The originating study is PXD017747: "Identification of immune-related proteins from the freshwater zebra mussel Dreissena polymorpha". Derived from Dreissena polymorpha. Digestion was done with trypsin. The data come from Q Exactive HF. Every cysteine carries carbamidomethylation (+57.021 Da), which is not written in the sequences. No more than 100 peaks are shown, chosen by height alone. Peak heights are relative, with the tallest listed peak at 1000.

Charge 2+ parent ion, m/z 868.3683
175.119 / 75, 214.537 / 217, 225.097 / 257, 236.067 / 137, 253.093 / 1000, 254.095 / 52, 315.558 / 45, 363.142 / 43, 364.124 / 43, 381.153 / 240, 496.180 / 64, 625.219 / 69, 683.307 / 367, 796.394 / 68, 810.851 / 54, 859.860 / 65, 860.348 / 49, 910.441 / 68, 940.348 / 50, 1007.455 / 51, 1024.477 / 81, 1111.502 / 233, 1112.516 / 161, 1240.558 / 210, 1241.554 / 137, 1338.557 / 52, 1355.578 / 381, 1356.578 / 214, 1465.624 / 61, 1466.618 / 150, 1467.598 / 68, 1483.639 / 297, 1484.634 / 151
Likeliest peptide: DHQDESNNIGSSYNR
Estimated confidence: firm, 99%
Formula: C68H102N24O30; Calculated mass: 1734.7194 Da; Intensity explained: 87%; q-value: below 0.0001; Protein: PDZ and LIM domain protein Zasp (DPMN_030917, A0A9D4RIS3); Stretches of unproven order: G10-N14
Fragment ions: 175.119 [y1]; 225.097 [a2]; 253.093 [b2]; 254.095 [b2 13C]; 363.142 [b3-H2O]; 364.124 [b3-NH3]; 381.153 [b3]; 496.180 [b4]; 625.219 [b5]; 683.307 [y6]; 796.394 [y7]; 810.851 [y14^2]; 859.860 [parent-NH3^2]; 910.441 [y8]; 940.348 [b8]; 1007.455 [y9-NH3]; 1024.477 [y9]; 1111.502 [y10]; 1240.558 [y11]; 1241.554 [y11 13C]; 1338.557 [y12-NH3]; 1355.578 [y12]; 1356.578 [y12 13C]; 1465.624 [y13-H2O]; 1466.618 [y13-NH3]; 1483.639 [y13]; 1484.634 [y13 13C]